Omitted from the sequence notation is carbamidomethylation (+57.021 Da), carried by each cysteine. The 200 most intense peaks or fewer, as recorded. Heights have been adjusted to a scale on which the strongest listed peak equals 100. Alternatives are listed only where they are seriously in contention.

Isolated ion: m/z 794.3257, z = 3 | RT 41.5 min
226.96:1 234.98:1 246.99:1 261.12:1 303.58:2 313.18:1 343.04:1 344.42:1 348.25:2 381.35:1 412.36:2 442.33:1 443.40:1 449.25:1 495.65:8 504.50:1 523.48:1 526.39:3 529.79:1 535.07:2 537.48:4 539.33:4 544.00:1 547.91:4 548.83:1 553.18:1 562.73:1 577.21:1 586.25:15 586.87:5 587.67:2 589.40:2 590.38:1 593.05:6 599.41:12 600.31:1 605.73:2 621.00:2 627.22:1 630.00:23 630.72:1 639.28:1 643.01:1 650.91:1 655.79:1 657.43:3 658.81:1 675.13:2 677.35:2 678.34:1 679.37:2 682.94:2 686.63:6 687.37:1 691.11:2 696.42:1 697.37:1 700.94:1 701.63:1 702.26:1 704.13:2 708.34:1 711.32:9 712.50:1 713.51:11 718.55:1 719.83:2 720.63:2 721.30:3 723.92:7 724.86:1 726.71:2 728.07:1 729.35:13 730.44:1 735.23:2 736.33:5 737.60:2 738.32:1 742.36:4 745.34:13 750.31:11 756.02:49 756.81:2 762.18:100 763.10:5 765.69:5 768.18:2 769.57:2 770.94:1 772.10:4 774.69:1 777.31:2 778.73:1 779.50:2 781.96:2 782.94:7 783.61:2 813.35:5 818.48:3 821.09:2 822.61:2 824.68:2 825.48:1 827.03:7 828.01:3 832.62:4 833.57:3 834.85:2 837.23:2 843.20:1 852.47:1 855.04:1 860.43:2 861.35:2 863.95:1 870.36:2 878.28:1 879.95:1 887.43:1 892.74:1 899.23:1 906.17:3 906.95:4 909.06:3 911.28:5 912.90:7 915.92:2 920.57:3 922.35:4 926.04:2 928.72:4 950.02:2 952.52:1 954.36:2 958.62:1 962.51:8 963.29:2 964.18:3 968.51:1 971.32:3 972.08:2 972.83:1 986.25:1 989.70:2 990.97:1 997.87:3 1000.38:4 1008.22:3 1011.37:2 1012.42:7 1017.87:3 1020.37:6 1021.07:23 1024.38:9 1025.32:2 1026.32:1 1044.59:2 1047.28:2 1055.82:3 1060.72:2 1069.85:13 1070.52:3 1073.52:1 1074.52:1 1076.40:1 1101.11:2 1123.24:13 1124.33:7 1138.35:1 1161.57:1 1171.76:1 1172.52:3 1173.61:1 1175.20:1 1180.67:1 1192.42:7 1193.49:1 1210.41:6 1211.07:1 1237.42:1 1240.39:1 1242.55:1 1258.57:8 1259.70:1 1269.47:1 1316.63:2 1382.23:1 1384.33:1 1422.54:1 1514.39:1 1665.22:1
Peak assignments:
y6	711.32
y10^2	586.25
y11	1258.57
y11^2	630.00
y12^2	679.37
y15^2	822.61
y19^2	1069.85
b9	1024.38
b10	1123.24
b11	1210.41
y5-H2O	526.39
y10-H3PO4^2	537.48
y14-H3PO4^2	745.34
y19-H3PO4^2	1020.37
b6-NH3	721.30
b11-H2O	1192.42
b16-H3PO4^2	870.36
y6 iso1	712.50
b10 iso1	1124.33
b11-H2O iso1	1193.49
First choice: RSS(ph)PDDGNDVSPYSLS(ph)PVSNK [0.80]; alternatively RS(ph)SPDDGNDVSPYSLS(ph)PVSNK [0.15]
Localization is not certain.
Protein: Fizzy-related protein homolog (Fzr1, Q9R1K5); Protein positions: 136-156; Species: Mus musculus; Neutral mass: 2379.955 Da

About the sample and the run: The sample was obtained from Mus musculus. Sample details: run type: fraction series; material: testis; extract: phosphopeptides, SCX-IMAC enrichment; fraction: 5. Proteolysis: trypsin. Spectra were recorded on LTQ Orbitrap using CID fragmentation. Expect fragment mass errors of up to 0.5 m/z.